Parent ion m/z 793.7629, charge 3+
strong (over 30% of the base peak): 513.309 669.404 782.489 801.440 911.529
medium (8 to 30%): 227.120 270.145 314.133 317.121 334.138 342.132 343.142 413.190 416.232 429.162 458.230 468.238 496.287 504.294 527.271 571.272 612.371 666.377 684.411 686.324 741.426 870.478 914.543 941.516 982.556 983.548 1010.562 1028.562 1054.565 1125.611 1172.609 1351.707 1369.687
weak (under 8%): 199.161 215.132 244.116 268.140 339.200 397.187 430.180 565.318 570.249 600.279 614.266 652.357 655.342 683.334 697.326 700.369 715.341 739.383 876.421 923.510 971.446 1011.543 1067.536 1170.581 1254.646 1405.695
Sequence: LIDKTLGEASPEDVELGVPIQR
Reliability: firm, 99%
Could also be: n/a
PTMs: none | Calculated monoisotopic mass: 2378.2693 Da | Intensity explained: 55% | Cleavages seen: 12 of 21 | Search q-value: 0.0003 | Measured neutral mass: 2378.267 Da | Residues the ladder does not order: L1-L6, G7-E8, P19-R22
Peak identities: 513.309 -> y4+, 612.371 -> y5+ +V, 669.404 -> y6+ +G, 782.489 -> y7+ +L, 911.529 -> y8+ +E, 1351.707 -> y12+, 684.411 -> b6+, 870.478 -> b8+ +GE, 941.516 -> b9+ +A, 1028.562 -> b10+ +S, 1125.611 -> b11+ +P, 1254.646 -> b12+ +E, 1369.687 -> b13+ +D, 496.287 -> y4-NH3+, 923.510 -> b9-H2O+, 1010.562 -> b10-H2O+, 1011.543 -> b10-NH3+, 314.133 -> int SPE, 339.200 -> int PIQ, 429.162 -> int SPED

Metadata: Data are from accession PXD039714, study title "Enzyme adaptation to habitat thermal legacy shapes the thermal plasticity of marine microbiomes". Sample conditions: organism: marine sediment microbial community; material: marine sediment proteome. Proteins were digested with trypsin. MS/MS acquired on TripleTOF 5600.